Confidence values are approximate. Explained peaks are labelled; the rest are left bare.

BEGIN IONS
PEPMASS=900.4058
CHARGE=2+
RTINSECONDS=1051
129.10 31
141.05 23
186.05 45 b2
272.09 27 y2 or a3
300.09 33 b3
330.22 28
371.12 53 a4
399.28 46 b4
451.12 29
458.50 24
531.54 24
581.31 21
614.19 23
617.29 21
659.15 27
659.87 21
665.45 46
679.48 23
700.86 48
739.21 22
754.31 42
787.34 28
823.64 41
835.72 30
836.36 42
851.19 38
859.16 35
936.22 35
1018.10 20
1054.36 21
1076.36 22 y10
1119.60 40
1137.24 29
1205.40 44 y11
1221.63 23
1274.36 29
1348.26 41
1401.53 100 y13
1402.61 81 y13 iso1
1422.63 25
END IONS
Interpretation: NANVPVESDTDEEGAPR - 90%
Molecular formula: C72H114N22O32 | Theoretical neutral mass: 1798.7969 Da | Intensity explained: 33% | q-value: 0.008 | Protein: 60S ribosomal export protein NMD3 (nmd3, Q6GNS3) | Residues: 461-477 | Order not fixed by the main ion series: N1-A2, P5-V6, S8-R17

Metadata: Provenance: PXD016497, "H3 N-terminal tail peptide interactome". The biological source of the sample is Xenopus laevis. Experimental condition: material: egg extract; extract: biotinylated H3.3 N-terminal tail peptide pull-down, streptavidin beads. The protease used was trypsin. Data were collected with HCD fragmentation on Orbitrap Fusion. Low-resolution MS/MS; allow 0.5 m/z on fragment masses.